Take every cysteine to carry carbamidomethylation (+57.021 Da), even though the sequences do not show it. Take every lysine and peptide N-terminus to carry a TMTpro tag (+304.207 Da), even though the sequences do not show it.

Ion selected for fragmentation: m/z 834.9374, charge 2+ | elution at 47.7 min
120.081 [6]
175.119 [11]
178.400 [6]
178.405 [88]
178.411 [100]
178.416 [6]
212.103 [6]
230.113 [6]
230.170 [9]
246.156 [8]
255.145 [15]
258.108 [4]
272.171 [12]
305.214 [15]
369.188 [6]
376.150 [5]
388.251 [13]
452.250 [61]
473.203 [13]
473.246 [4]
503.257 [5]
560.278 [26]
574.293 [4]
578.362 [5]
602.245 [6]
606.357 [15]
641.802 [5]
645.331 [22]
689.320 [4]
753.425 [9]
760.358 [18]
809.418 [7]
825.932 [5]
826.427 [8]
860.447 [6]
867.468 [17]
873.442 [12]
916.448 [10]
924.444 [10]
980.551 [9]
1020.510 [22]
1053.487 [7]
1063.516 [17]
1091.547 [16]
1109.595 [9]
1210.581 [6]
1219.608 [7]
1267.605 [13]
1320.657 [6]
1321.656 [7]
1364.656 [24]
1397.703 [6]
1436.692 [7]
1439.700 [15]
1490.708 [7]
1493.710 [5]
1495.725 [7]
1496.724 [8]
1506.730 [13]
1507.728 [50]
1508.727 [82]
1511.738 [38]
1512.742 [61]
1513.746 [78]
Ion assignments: [(560.278, "y5"), (1063.516, "y9"), (867.468, "b5"), (305.214, "tag ion"), (255.145, "y2-NH3"), (606.357, "b3"), (1267.605, "y11"), (272.171, "y2"), (175.119, "y1"), (916.448, "y8"), (1109.595, "b7"), (753.425, "b4"), (980.551, "b6"), (826.427, "precursor-NH3++"), (369.188, "y3-NH3"), (1210.581, "y10"), (1397.703, "b10"), (120.081, "immonium F"), (578.362, "a3"), (825.932, "precursor-H2O++"), (689.320, "y6"), (473.246, "y4")]
Hits:
#1 PGFFNLESSNPR (prob. 0.99)
Molecular formula: C69[13C]7H114N18[15N]2O22
Precursor error: +0.6 ppm
Share of listed intensity explained: 21%
Backbone bonds with an ion: 10 of 11
Species: Homo sapiens
Precursor neutral mass: 1667.860 Da
Order taken from the database: S9-N10

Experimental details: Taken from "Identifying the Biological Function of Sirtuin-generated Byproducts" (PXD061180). In terms of species, the sample is from Homo sapiens. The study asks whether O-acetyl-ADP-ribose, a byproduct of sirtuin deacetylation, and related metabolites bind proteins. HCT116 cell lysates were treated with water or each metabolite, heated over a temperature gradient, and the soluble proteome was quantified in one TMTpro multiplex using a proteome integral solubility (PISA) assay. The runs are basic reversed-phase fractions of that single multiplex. The sample: strain: HCT116; material: cell lysate; extract: soluble fraction after 48-58 °C heat gradient; multiplexed treatments: water control, O-acetyl-ADP-ribose, ADP-ribose, nicotinamide, NAD, AMP (1 mM each). Proteins were proteolysed with trypsin. MS instrument: Orbitrap Fusion Lumos | fragmentation: HCD.